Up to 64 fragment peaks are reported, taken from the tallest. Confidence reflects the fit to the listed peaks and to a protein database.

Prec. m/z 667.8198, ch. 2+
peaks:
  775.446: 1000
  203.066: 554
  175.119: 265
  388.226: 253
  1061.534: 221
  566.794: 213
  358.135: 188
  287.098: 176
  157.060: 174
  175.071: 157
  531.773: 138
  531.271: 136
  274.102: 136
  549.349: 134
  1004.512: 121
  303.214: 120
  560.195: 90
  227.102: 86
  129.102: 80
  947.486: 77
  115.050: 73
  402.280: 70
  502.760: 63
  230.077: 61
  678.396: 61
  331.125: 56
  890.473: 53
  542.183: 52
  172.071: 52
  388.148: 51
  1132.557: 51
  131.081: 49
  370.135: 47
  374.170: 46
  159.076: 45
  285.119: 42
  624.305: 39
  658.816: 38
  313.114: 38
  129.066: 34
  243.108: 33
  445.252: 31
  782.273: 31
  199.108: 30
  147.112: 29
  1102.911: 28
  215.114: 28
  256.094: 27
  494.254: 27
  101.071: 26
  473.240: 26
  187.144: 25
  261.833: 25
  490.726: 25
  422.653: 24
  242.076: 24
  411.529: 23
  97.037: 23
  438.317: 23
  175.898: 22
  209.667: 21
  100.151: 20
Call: SDAGGGDPEFVKR
Assignment confidence: 99%
PTMs: none
Formula: C56H87N17O21
Matched intensity: 83%
Protein: Troponin T isoform X4 (LOC103514096, A0A3Q0J8A6)
Protein positions: 25-37
Taxon: Diaphorina citri
Fragment assignments:
101.071: int AG-CO
115.050: int GG
129.066: int AG
172.071: int GGG
175.071: a2
175.119: y1
199.108: int PE-CO
203.066: b2
227.102: int PE
230.077: int GGD
243.108: int AGGG
256.094: b3-H2O
274.102: b3
287.098: int GGGD
303.214: y2
313.114: b4-H2O
331.125: b4
370.135: b5-H2O
374.170: int PEF
388.148: b5
388.226: y6++
402.280: y3
473.240: int PEFV
494.254: y9-NH3++
502.760: y9++
531.271: y10++
531.773: y10++ isotope
542.183: b7-H2O
549.349: y4
560.195: b7
566.794: y11++
624.305: y12++
658.816: prec-H2O++
678.396: y5
775.446: y6
890.473: y7
947.486: y8
1004.512: y9
1061.534: y10

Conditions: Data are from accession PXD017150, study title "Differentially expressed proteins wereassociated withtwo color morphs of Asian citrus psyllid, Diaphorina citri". The origin of the sample is Diaphorina citri. Proteins were cut into peptides with trypsin. Run on Q Exactive.